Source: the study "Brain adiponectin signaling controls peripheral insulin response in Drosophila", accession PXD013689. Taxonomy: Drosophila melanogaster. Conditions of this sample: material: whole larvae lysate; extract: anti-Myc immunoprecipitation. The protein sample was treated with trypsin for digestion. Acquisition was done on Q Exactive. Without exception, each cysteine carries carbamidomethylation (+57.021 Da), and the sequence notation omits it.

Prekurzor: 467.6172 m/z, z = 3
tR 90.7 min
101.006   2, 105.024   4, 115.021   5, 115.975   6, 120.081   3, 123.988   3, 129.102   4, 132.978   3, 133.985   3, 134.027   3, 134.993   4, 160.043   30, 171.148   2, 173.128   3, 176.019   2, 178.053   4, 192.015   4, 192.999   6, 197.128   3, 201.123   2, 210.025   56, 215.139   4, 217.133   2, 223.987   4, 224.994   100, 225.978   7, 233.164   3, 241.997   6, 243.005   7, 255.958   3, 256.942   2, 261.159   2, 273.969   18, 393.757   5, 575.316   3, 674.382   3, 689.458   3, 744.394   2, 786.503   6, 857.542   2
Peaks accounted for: 689.458 y6 | 786.503 y7 +P | 393.757 y7²⁺ | 857.542 y8 +A | 129.102 y1-H2O | 215.139 a2
Call: EITSLAPSTIKIK (90%)
Mods: none; Bond coverage: 3 of 12; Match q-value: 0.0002